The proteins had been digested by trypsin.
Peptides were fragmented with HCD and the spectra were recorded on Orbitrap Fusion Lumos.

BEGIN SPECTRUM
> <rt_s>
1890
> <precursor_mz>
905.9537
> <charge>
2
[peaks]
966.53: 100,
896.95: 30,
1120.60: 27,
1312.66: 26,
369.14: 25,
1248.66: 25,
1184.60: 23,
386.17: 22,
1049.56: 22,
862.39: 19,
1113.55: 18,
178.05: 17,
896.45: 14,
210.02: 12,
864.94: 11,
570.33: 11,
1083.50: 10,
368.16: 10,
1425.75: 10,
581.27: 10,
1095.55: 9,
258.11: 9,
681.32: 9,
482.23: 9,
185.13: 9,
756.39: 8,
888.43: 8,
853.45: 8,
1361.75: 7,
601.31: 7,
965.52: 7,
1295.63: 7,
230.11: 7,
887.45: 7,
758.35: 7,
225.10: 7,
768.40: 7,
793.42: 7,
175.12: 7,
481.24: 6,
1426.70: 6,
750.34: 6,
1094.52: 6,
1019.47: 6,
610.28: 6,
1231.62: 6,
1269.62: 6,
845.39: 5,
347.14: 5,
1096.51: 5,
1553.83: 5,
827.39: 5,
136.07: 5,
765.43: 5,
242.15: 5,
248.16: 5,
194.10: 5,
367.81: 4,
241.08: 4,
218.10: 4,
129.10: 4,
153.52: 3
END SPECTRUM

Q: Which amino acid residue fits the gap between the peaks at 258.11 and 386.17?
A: The residue mass of glutamine (Q) is 128.06, which matches the gap of 128.06.

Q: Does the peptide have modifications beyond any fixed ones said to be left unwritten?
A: Yes, it has oxidation on M7 and a heavy SILAC label on R16.

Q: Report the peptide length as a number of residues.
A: The peptide is 16 residues long.

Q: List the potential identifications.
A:
- QEQIQAM(ox)PLADSQAVR(+10), 99%

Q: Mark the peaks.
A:
ion	m/z
y1	185.13
y5	570.33
y7	756.39
y9	966.53
y10	1113.55
y11	1184.60
y12	1312.66
y13	1425.75
b2	258.11
b3	386.17
b7	845.39
y10-CH4SO	1049.56
y10-H2O	1095.55
y11-CH4SO	1120.60
y12-CH4SO	1248.66
y12-NH3	1295.63
y14-H2O++	768.40
b2-NH3	241.08
b3-H2O	368.16
b3-NH3	369.14
b4-H2O	481.24
b4-NH3	482.23
b5-NH3	610.28
b6-NH3	681.32
a2	230.11
precursor-H2O++	896.95
int QI	242.15
int QAM(ox)	347.14

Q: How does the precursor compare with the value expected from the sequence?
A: Calculated m/z 905.9532 implies an error of +0.5 ppm.

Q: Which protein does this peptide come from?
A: Plectin (PLEC, Q15149), residues 1367 to 1382.